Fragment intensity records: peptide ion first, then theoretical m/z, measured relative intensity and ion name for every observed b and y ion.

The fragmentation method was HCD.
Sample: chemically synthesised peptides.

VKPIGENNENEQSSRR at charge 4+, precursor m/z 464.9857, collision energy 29
175.119 (90) "y1"
209.630 (10) "y3^2"
228.171 (220) "b2"
253.146 (50) "y4^2"
312.689 (20) "b6^2"
317.175 (140) "y5^2"
369.711 (10) "b7^2"
381.696 (200) "y6^2"
411.857 (20) "y10^3"
426.732 (10) "b8^2"
438.307 (20) "b4"
438.718 (999) "y7^2"
495.329 (40) "b5"
503.239 (679) "y8^2"
511.573 (20) "y13^3"
543.924 (390) "y14^3"
560.260 (619) "y9^2"
586.622 (260) "y15^3"
617.282 (549) "y10^2"
624.372 (60) "b6"
633.343 (20) "y5"
681.803 (50) "y11^2"
710.314 (799) "y12^2"
738.414 (60) "b7"
766.856 (250) "y13^2"
815.382 (90) "y14^2"
852.457 (40) "b8"

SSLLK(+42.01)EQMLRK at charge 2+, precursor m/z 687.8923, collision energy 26
147.113 (140) "y1"
175.071 (70) "b2"
288.155 (450) "b3"
303.214 (270) "y2"
401.239 (200) "b4"
416.298 (190) "y3"
487.776 (300) "y7^2"
544.318 (669) "y8^2"
547.338 (200) "y4"
571.345 (220) "b5"
600.860 (739) "y9^2"
614.840 (150) "b10^2"
644.376 (130) "y10^2"
675.397 (390) "y5"
700.388 (80) "b6"
804.440 (949) "y6"
828.446 (150) "b7"
959.487 (130) "b8"
974.545 (999) "y7"
1087.629 (450) "y8"
1200.713 (50) "y9"
1228.672 (210) "b10"

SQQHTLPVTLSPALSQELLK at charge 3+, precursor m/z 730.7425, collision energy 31
147.113 (90) "y1"
187.144 (60) "y3^2"
216.098 (50) "b2"
260.197 (60) "y2"
344.156 (20) "b3"
373.281 (40) "y3"
396.704 (120) "b7^2"
446.238 (50) "b8^2"
481.215 (50) "b4"
496.762 (180) "b9^2"
499.798 (500) "y9^2"
502.324 (50) "y4"
543.314 (100) "y10^2"
553.304 (60) "b10^2"
582.263 (130) "b5"
596.820 (70) "b11^2"
630.382 (50) "y5"
695.347 (500) "b6"
717.414 (310) "y6"
792.400 (30) "b7"
830.498 (260) "y7"
891.468 (220) "b8"
901.535 (210) "y8"
909.473 (20) "b17^2"
992.516 (170) "b9"
998.588 (999) "y9"
1085.620 (270) "y10"
1105.600 (60) "b10"
1192.632 (90) "b11"
1198.704 (40) "y11"
1299.752 (30) "y12"